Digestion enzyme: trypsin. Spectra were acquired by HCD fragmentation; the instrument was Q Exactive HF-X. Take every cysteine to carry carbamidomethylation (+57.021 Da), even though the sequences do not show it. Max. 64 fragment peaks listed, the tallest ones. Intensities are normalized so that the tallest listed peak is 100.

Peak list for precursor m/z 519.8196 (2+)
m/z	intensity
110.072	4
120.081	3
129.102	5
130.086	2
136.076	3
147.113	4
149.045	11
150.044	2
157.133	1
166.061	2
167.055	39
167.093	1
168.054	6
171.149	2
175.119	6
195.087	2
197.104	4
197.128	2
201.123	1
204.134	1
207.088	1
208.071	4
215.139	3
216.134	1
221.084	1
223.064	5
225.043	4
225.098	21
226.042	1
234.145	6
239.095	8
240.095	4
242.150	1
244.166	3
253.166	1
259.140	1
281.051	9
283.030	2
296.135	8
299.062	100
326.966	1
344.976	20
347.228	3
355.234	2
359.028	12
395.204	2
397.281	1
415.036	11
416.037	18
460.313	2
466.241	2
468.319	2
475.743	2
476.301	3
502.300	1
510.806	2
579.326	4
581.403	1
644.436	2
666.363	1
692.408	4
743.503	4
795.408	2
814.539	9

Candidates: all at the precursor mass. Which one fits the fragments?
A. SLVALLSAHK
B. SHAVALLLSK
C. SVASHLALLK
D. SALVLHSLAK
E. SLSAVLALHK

Chosen: B (SHAVALLLSK). Matched ions (b and y): 3 for A, 14 for B, 3 for C, 2 for D and 3 for E.

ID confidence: 99%
Fragment matches: 110.072 (imm H); 129.102 (y1-H2O); 130.086 (y1-NH3); 147.113 (y1); 197.104 (a2); 207.088 (b2-H2O); 216.134 (y2-H2O); 225.098 (b2); 234.145 (y2); 242.150 (AVA internal); 296.135 (b3); 347.228 (y3); 355.234 (AVAL internal); 395.204 (b4); 397.281 (VALL internal); 460.313 (y4); 466.241 (b5); 476.301 (y9 2+); 579.326 (b6); 644.436 (y6); 692.408 (b7); 743.503 (y7); 814.539 (y8)